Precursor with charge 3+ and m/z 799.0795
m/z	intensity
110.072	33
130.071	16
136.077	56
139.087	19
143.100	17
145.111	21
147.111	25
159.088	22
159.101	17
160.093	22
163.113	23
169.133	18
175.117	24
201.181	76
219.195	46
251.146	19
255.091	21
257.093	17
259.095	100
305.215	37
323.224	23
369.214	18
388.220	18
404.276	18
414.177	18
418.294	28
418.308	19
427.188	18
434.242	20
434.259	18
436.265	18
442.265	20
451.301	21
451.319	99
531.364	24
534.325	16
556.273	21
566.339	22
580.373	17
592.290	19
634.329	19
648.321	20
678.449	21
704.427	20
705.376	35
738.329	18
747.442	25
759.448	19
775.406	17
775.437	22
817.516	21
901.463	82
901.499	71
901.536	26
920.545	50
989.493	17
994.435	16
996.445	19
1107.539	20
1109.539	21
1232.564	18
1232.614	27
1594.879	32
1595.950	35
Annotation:
175.117 → y_1 +R
592.290 → y_5
705.376 → y_6 +I
901.499 → y_8 +PV
434.259 → b_1 +(itraq8)-E
775.437 → b_5
1232.614 → b_10
136.077 → imm. Y
305.215 → intact tag
Best hit: (itraq8)-EVGNAVDADGYVPVIC(cam)GLSR (prob. 90%)
Elemental formula: C96[13C]7H167N28[15N]O34S
Monoisotopic mass: 2394.2156 Da
Bonds covered: 7 of 19
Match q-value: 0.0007
Observed mass: 2394.217 Da
Stretches of unproven order: V2-A5, V6-G10, Y11-V12, P13-V14, C16-S19

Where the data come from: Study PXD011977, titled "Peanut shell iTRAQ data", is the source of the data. Organism(s): Arachis hypogaea. Sample details: run type: fraction series; material: shell; extract: high-pH reversed-phase peptide fraction; itraq channels: mixed treatment conditions. Cleavage enzyme: trypsin. Instrument | TripleTOF 5600.